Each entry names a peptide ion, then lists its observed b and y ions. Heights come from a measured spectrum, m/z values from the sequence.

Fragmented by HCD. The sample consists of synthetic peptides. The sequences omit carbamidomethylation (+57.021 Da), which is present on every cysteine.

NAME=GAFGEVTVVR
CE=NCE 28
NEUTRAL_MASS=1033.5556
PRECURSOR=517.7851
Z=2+
m/z,relative abundance,Ion
129.066,7,b(2)
175.119,7,y(1)
274.187,8,y(2)
276.134,9,b(3)
333.156,6,b(4)
373.256,10,y(3)
453.756,39,y(8) 2+
462.198,5,b(5)
474.303,46,y(4)
561.267,3,b(6)
573.372,52,y(5)
702.414,31,y(6)
759.436,100,y(7)
906.504,21,y(8)
//

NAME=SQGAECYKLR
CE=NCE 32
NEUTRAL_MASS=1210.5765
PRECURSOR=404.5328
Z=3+
m/z,relative abundance,Ion
175.119,61,y(1)
208.653,2,y(3) 2+
216.098,37,b(2)
273.119,2,b(3)
288.203,60,y(2)
290.184,6,y(4) 2+
370.200,65,y(5) 2+
416.298,73,y(3)
434.721,36,y(6) 2+
470.239,36,y(7) 2+
498.750,71,y(8) 2+
579.361,93,y(4)
739.392,100,y(5)
868.435,54,y(6)
939.472,3,y(7)
996.493,2,y(8)
//

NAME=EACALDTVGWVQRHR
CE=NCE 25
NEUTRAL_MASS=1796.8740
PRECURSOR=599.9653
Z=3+
m/z,relative abundance,Ion
175.119,3,y(1)
201.087,5,b(2)
361.118,4,b(3)
432.155,2,b(4)
441.246,1,y(6) 2+
469.757,9,y(7) 2+
519.291,7,y(8) 2+
569.815,27,y(9) 2+
627.329,100,y(10) 2+
683.871,92,y(11) 2+
719.389,88,y(12) 2+
799.404,43,y(13) 2+
834.923,3,y(14) 2+
//

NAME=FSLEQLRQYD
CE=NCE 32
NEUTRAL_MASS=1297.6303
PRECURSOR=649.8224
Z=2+
m/z,relative abundance,Ion
134.045,6,y(1)
235.108,43,b(2)
297.108,12,y(2)
477.234,6,b(4)
501.772,6,b(8) 2+
581.268,49,y(4)
694.352,61,y(5)
822.410,92,y(6)
874.478,20,b(7)
951.453,100,y(7)
1002.537,19,b(8)
1064.537,75,y(8)
1151.569,50,y(9)
//